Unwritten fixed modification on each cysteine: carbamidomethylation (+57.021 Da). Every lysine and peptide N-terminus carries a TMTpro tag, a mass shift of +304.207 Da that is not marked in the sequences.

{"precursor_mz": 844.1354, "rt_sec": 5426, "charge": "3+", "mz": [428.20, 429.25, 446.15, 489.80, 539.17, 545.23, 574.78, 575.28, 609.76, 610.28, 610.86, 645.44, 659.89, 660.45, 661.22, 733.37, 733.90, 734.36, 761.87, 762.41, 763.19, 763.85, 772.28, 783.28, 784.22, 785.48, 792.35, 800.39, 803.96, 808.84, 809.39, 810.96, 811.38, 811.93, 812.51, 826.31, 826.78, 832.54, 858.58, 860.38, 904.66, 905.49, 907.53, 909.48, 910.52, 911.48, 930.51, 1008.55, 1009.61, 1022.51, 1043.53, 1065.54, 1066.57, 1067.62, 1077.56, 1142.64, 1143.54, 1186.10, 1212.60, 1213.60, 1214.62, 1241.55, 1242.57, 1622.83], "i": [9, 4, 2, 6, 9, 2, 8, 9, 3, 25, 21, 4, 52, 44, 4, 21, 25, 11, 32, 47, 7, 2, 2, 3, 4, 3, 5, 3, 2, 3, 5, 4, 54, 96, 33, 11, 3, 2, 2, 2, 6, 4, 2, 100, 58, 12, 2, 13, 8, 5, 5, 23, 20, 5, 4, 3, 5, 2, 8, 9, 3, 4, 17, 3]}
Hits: {"ANATSSAAVAAVFGVPPQVALER": "highly likely, 90%"}
Chemical formula: C106[13C]7H185N29[15N]2O34
Error: -1.3 ppm
Explained intensity: 52%
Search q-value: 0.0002
Taxon: Streptomyces formicae
Precursor neutral mass: 2529.384 Da
Stretches of unproven order: A1-A7, A8-V9, P16-R23
Labelled peaks:
y8	909.48
y9	1008.55
y10	1065.54
y11	1212.60
b7	907.53
b9	1077.56
b9++	539.17
b11++	610.28
b12++	659.89
b13++	733.90
b14++	762.41
b15++	811.93
y8 isotope	910.52
y9 isotope	1009.61

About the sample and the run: The origin of the sample is Streptomyces formicae. Sample details: material: whole-cell biomass; medium: SFM agar; time: 5 days growth. Enzyme: trypsin. Acquired on Orbitrap Eclipse with CID. Low-resolution MS/MS; allow 0.5 m/z on fragment masses.